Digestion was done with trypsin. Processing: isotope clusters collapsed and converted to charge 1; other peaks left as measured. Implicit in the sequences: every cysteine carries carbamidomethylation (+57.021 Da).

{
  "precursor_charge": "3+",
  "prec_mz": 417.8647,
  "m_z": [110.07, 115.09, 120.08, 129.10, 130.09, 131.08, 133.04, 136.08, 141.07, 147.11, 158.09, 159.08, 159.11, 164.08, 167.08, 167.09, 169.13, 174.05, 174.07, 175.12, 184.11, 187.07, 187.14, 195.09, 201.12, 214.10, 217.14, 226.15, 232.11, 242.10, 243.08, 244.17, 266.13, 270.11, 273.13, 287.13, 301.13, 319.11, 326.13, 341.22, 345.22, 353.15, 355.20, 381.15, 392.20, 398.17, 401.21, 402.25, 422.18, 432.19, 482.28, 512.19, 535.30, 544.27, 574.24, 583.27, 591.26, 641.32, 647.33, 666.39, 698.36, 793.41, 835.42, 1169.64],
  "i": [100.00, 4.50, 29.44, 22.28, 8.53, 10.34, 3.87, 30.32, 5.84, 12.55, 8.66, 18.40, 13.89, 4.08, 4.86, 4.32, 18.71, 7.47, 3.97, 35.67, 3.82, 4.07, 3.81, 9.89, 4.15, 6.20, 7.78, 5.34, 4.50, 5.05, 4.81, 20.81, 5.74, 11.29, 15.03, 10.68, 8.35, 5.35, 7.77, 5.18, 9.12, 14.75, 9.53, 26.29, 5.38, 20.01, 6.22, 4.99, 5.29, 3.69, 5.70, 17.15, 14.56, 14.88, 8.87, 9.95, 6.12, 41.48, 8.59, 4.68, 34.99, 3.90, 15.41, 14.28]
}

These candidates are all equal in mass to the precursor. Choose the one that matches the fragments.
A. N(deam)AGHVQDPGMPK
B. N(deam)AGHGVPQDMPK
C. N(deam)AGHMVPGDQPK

The answer is C.

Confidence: 98%
Labelled peaks: {"imm. H": 110.07, "y1-H2O": 129.10, "y1-NH3": 130.09, "y1": 147.11, "a2": 159.08, "b2": 187.07, "y2-H2O": 226.15, "y2": 244.17, "internal-AGH": 266.13, "internal-PGD": 270.11, "internal-GHM": 326.13, "y3-NH3": 355.20, "b4": 381.15, "internal-PGDQ": 398.17, "b5": 512.19, "y5": 544.27, "y6": 641.32}